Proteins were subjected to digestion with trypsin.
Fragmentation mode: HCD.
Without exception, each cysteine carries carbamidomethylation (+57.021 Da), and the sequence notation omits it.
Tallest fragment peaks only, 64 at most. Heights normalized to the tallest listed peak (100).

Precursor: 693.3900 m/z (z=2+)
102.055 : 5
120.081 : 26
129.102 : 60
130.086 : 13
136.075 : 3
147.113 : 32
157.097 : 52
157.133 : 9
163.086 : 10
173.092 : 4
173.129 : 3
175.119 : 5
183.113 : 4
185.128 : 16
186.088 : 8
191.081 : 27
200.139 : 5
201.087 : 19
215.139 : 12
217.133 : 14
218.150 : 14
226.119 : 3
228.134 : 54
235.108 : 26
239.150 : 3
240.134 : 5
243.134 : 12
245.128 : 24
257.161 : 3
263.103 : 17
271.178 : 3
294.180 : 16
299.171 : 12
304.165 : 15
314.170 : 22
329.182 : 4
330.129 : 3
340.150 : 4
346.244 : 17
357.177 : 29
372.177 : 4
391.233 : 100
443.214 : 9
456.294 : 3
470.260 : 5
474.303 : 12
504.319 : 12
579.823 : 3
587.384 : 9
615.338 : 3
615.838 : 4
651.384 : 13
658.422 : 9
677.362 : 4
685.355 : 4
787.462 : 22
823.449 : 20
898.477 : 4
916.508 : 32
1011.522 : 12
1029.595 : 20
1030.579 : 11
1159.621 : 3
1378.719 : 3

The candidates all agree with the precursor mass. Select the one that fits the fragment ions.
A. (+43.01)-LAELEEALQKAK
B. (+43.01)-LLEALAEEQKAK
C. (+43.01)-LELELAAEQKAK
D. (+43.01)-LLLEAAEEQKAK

Best fit: A
For the b and y ions, the match counts are 15 for A, 8 for B, 6 for C and 6 for D.

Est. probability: 90%
Peak annotations: 129.102 is a1, 228.134 is b2, 157.097 is b1, 147.113 is y1, 916.508 is y8, 357.177 is b3, 314.170 is internal AEL, 787.462 is y7, 1029.595 is y9, 201.087 is internal AE, 346.244 is y3, 185.128 is internal AL, 218.150 is y2, 130.086 is y1-17, 474.303 is y4, 215.139 is internal EL-28, 243.134 is internal EL, 443.214 is internal AELE, 587.384 is y5, 658.422 is y6, 157.133 is internal AL-28, 470.260 is b4, 102.055 is E immonium, 200.139 is a2, 173.092 is internal AE-28, 615.838 is y11^2+ M+1, 329.182 is a3, 372.177 is internal ELE, 615.338 is y11^2+, 456.294 is y4-18, 579.823 is y10^2+, 330.129 is internal EEA, 257.161 is internal QK